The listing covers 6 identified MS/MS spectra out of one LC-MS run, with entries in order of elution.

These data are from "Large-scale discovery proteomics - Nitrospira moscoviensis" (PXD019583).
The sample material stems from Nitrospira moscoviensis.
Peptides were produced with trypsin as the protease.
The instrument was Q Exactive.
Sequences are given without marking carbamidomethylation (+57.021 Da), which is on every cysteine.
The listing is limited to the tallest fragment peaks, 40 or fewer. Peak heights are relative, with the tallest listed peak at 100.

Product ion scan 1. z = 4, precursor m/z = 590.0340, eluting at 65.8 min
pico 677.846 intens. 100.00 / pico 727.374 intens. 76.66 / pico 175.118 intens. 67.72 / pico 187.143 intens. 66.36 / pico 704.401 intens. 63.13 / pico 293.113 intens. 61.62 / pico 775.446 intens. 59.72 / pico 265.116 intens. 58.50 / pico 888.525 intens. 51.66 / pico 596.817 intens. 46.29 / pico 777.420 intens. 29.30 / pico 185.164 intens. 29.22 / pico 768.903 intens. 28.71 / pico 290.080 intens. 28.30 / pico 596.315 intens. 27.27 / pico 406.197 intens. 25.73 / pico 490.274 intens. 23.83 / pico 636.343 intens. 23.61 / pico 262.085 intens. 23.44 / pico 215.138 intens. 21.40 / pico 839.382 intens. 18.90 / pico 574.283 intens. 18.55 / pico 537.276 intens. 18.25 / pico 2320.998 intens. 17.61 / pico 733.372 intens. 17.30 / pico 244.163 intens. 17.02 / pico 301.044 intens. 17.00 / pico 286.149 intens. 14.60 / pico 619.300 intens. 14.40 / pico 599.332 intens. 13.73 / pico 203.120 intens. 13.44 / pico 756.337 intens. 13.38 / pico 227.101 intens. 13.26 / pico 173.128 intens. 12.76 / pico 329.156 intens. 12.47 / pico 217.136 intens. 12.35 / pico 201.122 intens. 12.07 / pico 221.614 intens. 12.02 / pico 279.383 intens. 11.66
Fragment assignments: y1 = 175.118 | y4 = 537.276 | y5 = 636.343 | y10(2+) = 596.315 | y11(2+) = 677.846 | y12(2+) = 727.374 | b6 = 756.337 | y2-NH3 = 286.149 | y10(2+) isotope = 596.817
Top hit: MKDYFAM[Oxidation]VYANRVDVYAQR with an M+1 precursor
Confidence: high, 90%
Formula: C105H158N28O30S2
Intensity explained: 32%
Backbone bonds with an ion: 7 of 18
Observed mass: 2356.107 Da (M+1 peak)
Stretches of unproven order: M1-A6, A10-D14, Y16-Q18

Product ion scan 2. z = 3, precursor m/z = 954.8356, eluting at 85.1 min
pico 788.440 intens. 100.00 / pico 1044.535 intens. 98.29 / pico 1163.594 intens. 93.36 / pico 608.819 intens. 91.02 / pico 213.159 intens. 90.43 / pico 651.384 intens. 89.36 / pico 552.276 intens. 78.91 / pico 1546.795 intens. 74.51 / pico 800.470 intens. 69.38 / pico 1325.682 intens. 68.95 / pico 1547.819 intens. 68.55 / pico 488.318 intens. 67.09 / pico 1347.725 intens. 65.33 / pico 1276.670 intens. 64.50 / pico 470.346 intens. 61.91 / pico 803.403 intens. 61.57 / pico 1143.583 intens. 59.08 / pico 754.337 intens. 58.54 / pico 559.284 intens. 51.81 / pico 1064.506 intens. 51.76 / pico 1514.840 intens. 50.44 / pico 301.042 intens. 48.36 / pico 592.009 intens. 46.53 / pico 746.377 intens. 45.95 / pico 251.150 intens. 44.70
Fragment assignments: y4 = 488.318 | y5 = 651.384 | y6 = 788.440 | y9 = 1163.594 | y10 = 1276.670 | y11 = 1347.725 | y13 = 1546.795 | b2 = 213.159 | b10(2+) = 552.276 | b11(2+) = 608.819 | int HL = 251.150
Top hit: VITEADSHLHLVAQALNNFHYTVLR with an M+1 precursor
Confidence: high, 90%
Formula: C129H201N37O37
Intensity explained: 51%
Backbone bonds with an ion: 10 of 24
Observed mass: 2861.485 Da (M+1 peak)
Stretches of unproven order: V1-I2, T3-H10, A13-Q14, N17-F19, T22-R25

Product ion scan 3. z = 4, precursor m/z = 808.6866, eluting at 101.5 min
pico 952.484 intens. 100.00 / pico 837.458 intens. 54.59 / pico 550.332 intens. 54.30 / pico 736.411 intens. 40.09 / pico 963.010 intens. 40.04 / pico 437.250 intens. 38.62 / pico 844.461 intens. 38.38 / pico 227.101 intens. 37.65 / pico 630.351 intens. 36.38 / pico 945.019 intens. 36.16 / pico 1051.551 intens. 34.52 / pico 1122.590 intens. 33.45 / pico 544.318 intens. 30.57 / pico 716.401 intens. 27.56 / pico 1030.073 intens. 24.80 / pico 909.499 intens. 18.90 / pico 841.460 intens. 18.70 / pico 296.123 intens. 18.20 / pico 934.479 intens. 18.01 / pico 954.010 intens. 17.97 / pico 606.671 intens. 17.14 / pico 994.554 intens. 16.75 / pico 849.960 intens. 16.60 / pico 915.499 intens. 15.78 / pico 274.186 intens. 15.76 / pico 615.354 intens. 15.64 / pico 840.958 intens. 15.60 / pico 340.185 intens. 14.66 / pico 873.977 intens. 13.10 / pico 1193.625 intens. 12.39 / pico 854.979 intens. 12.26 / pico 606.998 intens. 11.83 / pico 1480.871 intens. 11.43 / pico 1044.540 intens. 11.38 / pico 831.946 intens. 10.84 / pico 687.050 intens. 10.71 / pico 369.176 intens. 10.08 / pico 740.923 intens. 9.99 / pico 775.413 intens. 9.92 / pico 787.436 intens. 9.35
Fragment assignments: y2 = 274.186 | y3 = 437.250 | y4 = 550.332 | y5 = 736.411 | y6 = 837.458 | y7 = 952.484 | y8 = 1051.551 | y9 = 1122.590 | y10 = 1193.625 | b16(2+) = 849.960 | b18(2+) = 963.010 | y7-H2O = 934.479 | b3-H2O = 296.123 | b16-H2O(2+) = 840.958 | b18-H2O(2+) = 954.010 | int PE = 227.101 | int LPE = 340.185 | b16-H2O(2+) isotope = 841.460
Top hit: ESPMPAIHKPPISLSLPELAAVDTWLYVR with an M+1 precursor
Confidence: high, 90%
Formula: C150H236N36O41S
Intensity explained: 59%
Backbone bonds with an ion: 11 of 28
Observed mass: 3230.717 Da (M+1 peak)
Stretches of unproven order: E1-L16, P17-E18, V28-R29

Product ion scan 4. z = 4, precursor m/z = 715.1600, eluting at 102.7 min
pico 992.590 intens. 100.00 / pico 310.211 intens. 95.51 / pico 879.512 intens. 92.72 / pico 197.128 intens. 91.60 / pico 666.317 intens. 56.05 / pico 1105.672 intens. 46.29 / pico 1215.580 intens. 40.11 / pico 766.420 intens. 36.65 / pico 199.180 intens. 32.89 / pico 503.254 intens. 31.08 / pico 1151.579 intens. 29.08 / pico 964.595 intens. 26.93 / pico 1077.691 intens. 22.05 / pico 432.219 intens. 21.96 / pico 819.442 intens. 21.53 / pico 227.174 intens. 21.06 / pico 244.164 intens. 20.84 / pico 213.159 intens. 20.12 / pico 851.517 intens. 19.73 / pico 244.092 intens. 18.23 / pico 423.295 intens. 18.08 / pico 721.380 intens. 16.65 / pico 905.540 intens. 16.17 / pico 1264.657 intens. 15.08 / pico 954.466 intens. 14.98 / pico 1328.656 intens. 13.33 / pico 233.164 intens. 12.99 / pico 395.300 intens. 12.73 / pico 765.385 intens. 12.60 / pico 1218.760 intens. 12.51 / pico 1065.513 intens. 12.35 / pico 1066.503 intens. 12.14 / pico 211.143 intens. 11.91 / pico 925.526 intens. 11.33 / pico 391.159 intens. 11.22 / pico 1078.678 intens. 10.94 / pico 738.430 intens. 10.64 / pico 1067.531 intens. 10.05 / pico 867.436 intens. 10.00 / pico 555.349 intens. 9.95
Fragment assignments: y2 = 244.164 | y7 = 867.436 | y8 = 954.466 | y11 = 1215.580 | y12 = 1328.656 | y13(2+) = 721.380 | y15(2+) = 819.442 | b2 = 213.159 | b6 = 766.420 | b7 = 879.512 | b8 = 992.590 | b9 = 1105.672 | b10 = 1218.760 | y11-CH4SO = 1151.579 | a6 = 738.430 | a7 = 851.517 | a8 = 964.595 | int PV = 197.128 | int LI-CO = 199.180 | int LP = 211.143 | int LI = 227.174 | int LPV = 310.211 | int LLPV = 423.295
Top hit: VLRYAYLILLPVLIGGFSYNAM[Oxidation]KPK with an M+2 precursor
Confidence: very high, 99%
Formula: C138H219N31O32S
Intensity explained: 73%
Backbone bonds with an ion: 12 of 24
Observed mass: 2856.611 Da (M+2 peak)
Stretches of unproven order: V1-L2, R3-Y6, P11-V12, G15-F17, Y19-K23, P24-K25

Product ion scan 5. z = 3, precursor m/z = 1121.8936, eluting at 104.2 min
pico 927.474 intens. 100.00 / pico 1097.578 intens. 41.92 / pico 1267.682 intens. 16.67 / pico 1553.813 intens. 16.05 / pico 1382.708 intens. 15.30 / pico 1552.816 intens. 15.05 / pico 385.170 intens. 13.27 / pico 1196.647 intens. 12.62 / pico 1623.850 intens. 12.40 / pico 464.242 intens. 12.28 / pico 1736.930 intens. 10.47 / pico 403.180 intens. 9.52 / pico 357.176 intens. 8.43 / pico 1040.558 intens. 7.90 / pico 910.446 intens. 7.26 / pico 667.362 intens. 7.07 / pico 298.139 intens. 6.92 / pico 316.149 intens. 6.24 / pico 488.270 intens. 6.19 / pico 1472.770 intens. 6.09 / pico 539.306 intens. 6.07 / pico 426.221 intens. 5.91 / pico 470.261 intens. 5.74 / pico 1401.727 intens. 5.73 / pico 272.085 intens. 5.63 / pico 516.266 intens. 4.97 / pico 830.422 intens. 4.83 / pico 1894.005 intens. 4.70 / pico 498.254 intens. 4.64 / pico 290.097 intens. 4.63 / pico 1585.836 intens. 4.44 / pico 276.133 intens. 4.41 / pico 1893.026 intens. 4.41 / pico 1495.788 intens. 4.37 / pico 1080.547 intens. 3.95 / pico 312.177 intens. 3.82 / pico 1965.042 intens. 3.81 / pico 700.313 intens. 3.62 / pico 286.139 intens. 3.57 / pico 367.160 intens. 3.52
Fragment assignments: y2 = 312.177 | y3 = 426.221 | y4 = 539.306 | y5 = 667.362 | y6 = 830.422 | y7 = 927.474 | y7(2+) = 464.242 | y8 = 1040.558 | y9 = 1097.578 | y10 = 1196.647 | y11 = 1267.682 | y12 = 1382.708 | y13 = 1495.788 | y14 = 1552.816 | y15 = 1623.850 | y16 = 1736.930 | y18 = 1893.026 | b3 = 316.149 | b4 = 403.180 | b5 = 516.266 | y7-NH3 = 910.446 | y9-NH3 = 1080.547 | b3-H2O = 298.139 | b4-H2O = 385.170 | b5-H2O = 498.254 | b7-H2O = 700.313 | a5 = 488.270 | int SDS-H2O = 272.085 | int FAG = 276.133 | int GLD = 286.139 | int SDS = 290.097 | int AGLD = 357.176 | y14 isotope = 1553.813
Top hit: LSDSLSDNAQGYFAGVLAGLDAVGIPYQLNHR with an M+2 precursor
Confidence: high, 95%
Formula: C149H229N41O48
Intensity explained: 92%
Backbone bonds with an ion: 19 of 31
Observed mass: 3362.659 Da (M+2 peak)
Stretches of unproven order: L1-D3, S6-A14, G15-V16, H31-R32

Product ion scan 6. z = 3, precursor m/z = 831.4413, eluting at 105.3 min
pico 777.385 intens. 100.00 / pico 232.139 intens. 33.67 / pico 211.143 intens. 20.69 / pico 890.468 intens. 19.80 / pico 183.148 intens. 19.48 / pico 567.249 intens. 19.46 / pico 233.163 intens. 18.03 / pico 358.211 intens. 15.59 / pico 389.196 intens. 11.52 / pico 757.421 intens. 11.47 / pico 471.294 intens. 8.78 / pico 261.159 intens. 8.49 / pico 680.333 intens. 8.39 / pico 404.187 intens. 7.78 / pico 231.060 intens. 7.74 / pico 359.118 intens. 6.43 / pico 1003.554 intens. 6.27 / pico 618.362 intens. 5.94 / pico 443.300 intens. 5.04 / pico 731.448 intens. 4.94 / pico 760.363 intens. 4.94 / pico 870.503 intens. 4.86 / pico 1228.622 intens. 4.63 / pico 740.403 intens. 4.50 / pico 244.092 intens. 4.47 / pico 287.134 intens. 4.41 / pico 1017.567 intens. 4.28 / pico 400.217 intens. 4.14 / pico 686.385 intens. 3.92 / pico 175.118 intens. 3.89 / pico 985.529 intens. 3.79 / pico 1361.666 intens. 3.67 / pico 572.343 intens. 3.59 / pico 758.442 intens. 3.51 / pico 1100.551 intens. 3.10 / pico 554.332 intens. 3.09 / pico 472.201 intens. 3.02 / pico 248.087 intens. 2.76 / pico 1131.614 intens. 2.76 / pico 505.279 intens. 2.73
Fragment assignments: y1 = 175.118 | y2 = 232.139 | y4 = 404.187 | y5 = 567.249 | y6 = 680.333 | y7 = 777.385 | y7(2+) = 389.196 | y8 = 890.468 | y9 = 1003.554 | y10 = 1131.614 | y12 = 1361.666 | b2 = 261.159 | b3 = 358.211 | b4 = 471.294 | b5 = 618.362 | b6 = 731.448 | b9 = 1017.567 | y7-NH3 = 760.363 | y11-H2O = 1228.622 | a2 = 233.163 | a4 = 443.300 | int IP-CO = 183.148 | int IP = 211.143 | int DD = 231.060 | int DQ = 244.092 | int TNA = 287.134 | int DDQ = 359.118 | int ITNA = 400.217 | int IDDQ = 472.201 | int PLFIT = 572.343 | int PLFITN = 686.385
Top hit: FIPLFITNAIDDQLLPLYGDGR with an M+1 precursor
Confidence: very high, 98%
Formula: C117H179N27O33
Intensity explained: 90%
Backbone bonds with an ion: 16 of 21
Observed mass: 2491.302 Da (M+1 peak)
Stretches of unproven order: F1-I2, T7-A9, G19-D20